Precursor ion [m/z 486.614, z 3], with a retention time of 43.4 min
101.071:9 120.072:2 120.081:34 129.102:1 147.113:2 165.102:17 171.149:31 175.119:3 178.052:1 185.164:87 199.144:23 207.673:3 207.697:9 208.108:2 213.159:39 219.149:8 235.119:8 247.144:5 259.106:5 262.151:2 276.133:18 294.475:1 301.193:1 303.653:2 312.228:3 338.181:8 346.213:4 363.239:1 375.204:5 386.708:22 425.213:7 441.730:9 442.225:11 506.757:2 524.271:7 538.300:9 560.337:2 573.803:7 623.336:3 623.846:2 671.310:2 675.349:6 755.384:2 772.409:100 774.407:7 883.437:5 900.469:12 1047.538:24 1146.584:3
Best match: VIVVFQPHLYSR (confidence 99%)
Modified residues: none | Intensity explained: 89% | Cleavages seen: 10 of 11 | Taxon: Amycolatopsis mediterranei | Precursor neutral mass: 1456.820 Da | Residues whose order the peaks leave open: V1-I2
Ion assignments: 101.07 [imm Q]; 120.08 [imm F]; 171.15 [VV-CO internal]; 175.12 [y1]; 185.16 [a2]; 199.14 [VV internal]; 213.16 [b2]; 219.15 [VF-CO internal]; 235.12 [PH internal]; 247.14 [VF internal]; 262.15 [y2]; 276.13 [FQ internal]; 312.23 [b3]; 338.18 [y5^2]; 346.21 [VVF internal]; 375.20 [VFQ internal]; 386.71 [y6^2]; 425.21 [y3]; 441.73 [y7-H2O^2]; 442.23 [y7-NH3^2]; 524.27 [y8^2]; 538.30 [y4]; 573.80 [y9^2]; 623.34 [y10^2]; 675.35 [y5]; 755.38 [y6-NH3]; 772.41 [y6]; 883.44 [y7-NH3]; 900.47 [y7]; 1047.54 [y8]

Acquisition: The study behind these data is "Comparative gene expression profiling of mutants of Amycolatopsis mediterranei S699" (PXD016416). The sample is from Amycolatopsis mediterranei S699. The sample: material: cells. The proteins underwent trypsin digestion. Spectrometer: Q Exactive.